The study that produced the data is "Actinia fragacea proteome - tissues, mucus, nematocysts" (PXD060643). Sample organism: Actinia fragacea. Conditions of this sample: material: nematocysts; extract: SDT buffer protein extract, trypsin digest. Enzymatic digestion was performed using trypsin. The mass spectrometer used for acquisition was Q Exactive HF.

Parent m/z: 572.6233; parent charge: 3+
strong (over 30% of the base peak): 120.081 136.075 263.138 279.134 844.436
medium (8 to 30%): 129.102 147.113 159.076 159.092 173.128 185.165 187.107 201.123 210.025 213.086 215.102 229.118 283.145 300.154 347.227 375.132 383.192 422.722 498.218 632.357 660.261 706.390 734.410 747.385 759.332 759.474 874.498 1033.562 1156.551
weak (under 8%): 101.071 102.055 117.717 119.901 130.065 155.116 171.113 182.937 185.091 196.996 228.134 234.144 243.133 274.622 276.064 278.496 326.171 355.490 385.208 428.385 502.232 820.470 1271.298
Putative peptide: VC[+57.0215]DVGLDIPDVADISK, 0.98
Modifications: carbamidomethylation on C2
Chemical formula: C73H122N18O27S
Mass error: +1.9 ppm
Bonds covered: 8 of 15
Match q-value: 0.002
Source protein: Filamin-A-like (LOC116305872, A0A6P8IWE9)
Observed mass: 1714.848 Da
Annotation:
844.44  y8
375.13  b3
422.72  y8^2+
147.11  y1
747.39  y7
129.10  y1-18
632.36  y6
498.22  PDVAD internal
759.33  b7
347.23  y3
300.15  ADI internal
383.19  PDVA internal
326.17  DIP internal
234.14  y2
385.21  DVGL internal